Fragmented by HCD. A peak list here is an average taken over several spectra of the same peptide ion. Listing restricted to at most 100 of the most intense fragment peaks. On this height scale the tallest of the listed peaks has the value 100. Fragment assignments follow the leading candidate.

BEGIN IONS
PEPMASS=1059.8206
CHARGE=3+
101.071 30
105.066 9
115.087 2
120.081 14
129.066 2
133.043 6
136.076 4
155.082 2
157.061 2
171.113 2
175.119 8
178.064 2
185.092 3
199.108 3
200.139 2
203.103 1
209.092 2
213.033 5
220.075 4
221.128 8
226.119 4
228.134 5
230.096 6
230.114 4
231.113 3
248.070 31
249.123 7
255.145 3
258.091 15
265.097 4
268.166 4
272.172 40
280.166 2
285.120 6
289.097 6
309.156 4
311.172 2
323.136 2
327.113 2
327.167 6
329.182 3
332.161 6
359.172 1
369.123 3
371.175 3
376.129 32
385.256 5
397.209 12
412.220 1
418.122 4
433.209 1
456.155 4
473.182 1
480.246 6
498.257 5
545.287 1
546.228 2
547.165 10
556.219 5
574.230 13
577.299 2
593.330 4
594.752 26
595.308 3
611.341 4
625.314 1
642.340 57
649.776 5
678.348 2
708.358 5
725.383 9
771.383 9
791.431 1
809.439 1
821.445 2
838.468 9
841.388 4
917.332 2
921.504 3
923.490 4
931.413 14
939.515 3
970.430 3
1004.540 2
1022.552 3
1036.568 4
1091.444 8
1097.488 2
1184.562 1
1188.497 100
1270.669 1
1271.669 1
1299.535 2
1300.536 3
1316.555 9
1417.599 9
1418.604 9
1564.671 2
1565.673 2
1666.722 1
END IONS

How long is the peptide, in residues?
27 residues.

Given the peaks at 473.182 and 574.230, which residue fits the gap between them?
The gap is 101.048, which matches threonine (T), residue mass 101.048.

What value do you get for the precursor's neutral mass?
Using (m/z − 1.00728) × 3, the mass is 3176.440 Da.

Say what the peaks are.
175.119 y1 +R; 272.172 y2 +P; 385.256 y3 +L; 545.287 y4 +C(+57.02); 642.340 y5 +P; 771.383 y6 +E; 931.413 y7 +C(+57.02); 1091.444 y8 +C(+57.02); 546.228 y8 2+; 1188.497 y9 +P; 594.752 y9 2+; 1316.555 y10 +Q; 1417.599 y11 +T; 1564.671 y12 +F; 248.070 b2 +SC(+57.02); 376.129 b3 +Q; 473.182 b4 +P; 574.230 b5 +T; 841.388 b8 +PGL; 970.430 b9 +E; 1184.562 b11 +TL; 255.145 y2-NH3; 625.314 y5-NH3; 1299.535 y10-NH3; 649.776 y10-H2O 2+; 456.155 b4-NH3; 556.219 b5-H2O; 220.075 a2; 155.082 PG internal; 171.113 GL internal; 185.092 TT-H2O internal; 199.108 PT internal; 200.139 LN-CO internal; 203.103 TT internal; 221.128 TF-CO internal; 226.119 QP internal; 228.134 LN internal; 230.096 PC(+57.02)-CO internal; 230.114 TQ internal; 231.113 TF-H2O internal; 249.123 TF internal; 258.091 PC(+57.02) internal; 268.166 PGL internal; 289.097 C(+57.02)Q internal; 309.156 QPT-H2O internal; 311.172 TLN-H2O internal; 327.167 QPT internal; 329.182 TLN internal; 371.175 PC(+57.02)L internal; 397.209 PGLE internal; 418.122 PC(+57.02)C(+57.02) internal; 498.257 PGLET internal; 547.165 PC(+57.02)C(+57.02)E internal; 595.308 PTPGLE internal; 611.341 PGLETL internal; 101.071 imm(Q); 120.081 imm(F); 133.043 imm(C(cam)); 1300.536 y10-NH3 iso1; 1418.604 y11 iso1; 1565.673 y12 iso1

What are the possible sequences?
SC(+57.02)QPTPGLETLNLTTFTQPC(+57.02)C(+57.02)EPC(+57.02)LPR, probability 99%

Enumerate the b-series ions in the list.
b2, b3, b4, b5, b8, b9 and b11.

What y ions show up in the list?
y1, y2, y3, y4, y5, y6, y7, y8, y9, y10, y11 and y12.

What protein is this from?
Keratin-associated protein 3-2 (KRTAP3-2, Q9BYR7), residues 70 to 96 (not unique: other genes encoding it, 1).

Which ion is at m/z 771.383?
The ion y6 accounts for m/z 771.383: the last 6 residues (EPCLPR), charge 1+.